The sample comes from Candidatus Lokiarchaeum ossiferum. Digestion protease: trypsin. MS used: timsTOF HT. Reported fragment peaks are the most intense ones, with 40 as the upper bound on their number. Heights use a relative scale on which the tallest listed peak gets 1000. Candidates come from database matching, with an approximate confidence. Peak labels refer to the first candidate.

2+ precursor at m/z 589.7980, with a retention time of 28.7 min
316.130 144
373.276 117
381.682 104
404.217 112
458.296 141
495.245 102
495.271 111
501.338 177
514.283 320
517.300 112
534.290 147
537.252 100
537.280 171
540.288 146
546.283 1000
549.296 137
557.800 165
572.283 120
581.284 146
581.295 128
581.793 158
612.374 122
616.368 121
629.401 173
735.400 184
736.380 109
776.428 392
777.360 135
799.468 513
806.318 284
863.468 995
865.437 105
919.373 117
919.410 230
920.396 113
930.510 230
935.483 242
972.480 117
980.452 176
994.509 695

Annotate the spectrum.
316.130 b3 | 373.276 y3 | 501.338 y5 | 514.283 y10-CH4SO²⁺ | 537.280 y10-H2O²⁺ | 546.283 y10²⁺ | 557.800 precursor-CH4SO²⁺ | 581.284 precursor-NH3²⁺ | 612.374 y6-NH3 | 629.401 y6 | 776.428 y7 | 799.468 y8-CH4SO | 806.318 b8 | 863.468 y8 | 919.410 b9 | 930.510 y9-CH4SO | 994.509 y9

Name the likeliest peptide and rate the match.
SPMSM[Oxidation]QGAIIK (confidence 99%)

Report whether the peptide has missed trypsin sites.
The peptide contains none.